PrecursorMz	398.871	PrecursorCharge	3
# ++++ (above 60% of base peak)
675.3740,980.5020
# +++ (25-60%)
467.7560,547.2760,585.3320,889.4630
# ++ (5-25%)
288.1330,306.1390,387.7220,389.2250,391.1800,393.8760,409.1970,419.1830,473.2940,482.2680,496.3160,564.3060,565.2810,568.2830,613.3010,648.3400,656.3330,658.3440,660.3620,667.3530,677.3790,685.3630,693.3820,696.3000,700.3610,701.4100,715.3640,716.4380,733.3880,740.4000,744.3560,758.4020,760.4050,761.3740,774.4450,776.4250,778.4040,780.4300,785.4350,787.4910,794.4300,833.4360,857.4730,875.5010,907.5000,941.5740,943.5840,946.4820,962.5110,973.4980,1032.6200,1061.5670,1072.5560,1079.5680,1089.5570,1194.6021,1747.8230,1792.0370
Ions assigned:
- 306.1390: y2
- 565.2810: y4
- 696.3000: y5
- 980.5020: y7
- 1079.5680: y8
- 761.3740: b6
- 889.4630: b7
- 288.1330: y2-H2O
- 962.5110: y7-H2O
- 1061.5670: y8-H2O
- 482.2680: b4-NH3
- 613.3010: b5-NH3
- 744.3560: b6-NH3
- 973.4980: b8-NH3
- 1194.6021: prec
- 391.1800: internal MMK
- 419.1830: internal RMM
- 547.2760: internal KRMM
Rank 1: DVKRMMKTW
Est. probability: 99%
Formula: C52H87N15O13S2; Intensity explained: 34%; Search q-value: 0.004; Organism: Homo sapiens; Order not fixed by the main ion series: K3-R4, T8-W9

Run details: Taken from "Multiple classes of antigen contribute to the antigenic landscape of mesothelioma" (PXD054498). Derived from Homo sapiens. Pleural effusion cells lysed; HLA class I complexes immunoprecipitated with W6/32 on Protein A resin, eluted with 10% acetic acid, filtered through a 5 kDa cutoff; Evosep One Whisper 20 SPD, timsTOF Pro 2 DDA with iRT peptides. No protease digestion was performed before the peptides were measured. Note that the instrument was Bruker Daltonics timsTOF series.